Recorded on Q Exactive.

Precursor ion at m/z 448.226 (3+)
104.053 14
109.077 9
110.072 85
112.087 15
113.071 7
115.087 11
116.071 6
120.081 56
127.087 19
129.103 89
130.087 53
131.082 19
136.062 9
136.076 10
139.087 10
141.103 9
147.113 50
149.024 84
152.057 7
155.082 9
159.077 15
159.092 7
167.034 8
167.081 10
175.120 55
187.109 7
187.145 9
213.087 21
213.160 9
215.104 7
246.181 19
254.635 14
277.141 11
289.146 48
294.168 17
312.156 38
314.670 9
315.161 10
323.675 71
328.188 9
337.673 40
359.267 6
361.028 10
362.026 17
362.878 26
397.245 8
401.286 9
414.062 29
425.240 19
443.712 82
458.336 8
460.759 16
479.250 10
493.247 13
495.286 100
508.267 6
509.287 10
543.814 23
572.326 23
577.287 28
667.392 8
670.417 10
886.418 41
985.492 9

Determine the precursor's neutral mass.
The m/z less the proton mass (1.00728), all multiplied by 3, is 1341.656 Da.

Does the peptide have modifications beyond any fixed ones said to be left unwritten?
Yes. To be listed: phosphorylation on S5.

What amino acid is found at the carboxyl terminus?
The residue is arginine (R).

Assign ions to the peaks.
110.07 imm(H), 112.09 imm(R-NH3), 131.08 a2, 159.08 b2, 175.12 y1, 401.29 y3, 479.25 b9-H3PO4++, 495.29 y8-H3PO4++, 543.81 y9-H3PO4++, 572.33 y10-H3PO4++, 667.39 y5

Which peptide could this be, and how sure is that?
1) TGPPS(ph)RHELLR 99%

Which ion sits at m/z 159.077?
Peak at m/z 159.077, assigned b2: the first 2 residues (TG), charge 1+.

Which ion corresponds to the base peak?
For m/z 495.286, the assignment is y8-H3PO4++: the last 8 residues (PSRHELLR), charge 2+ after loss of phosphoric acid.

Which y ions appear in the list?
y1, y3 and y5.

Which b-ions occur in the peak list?
b2.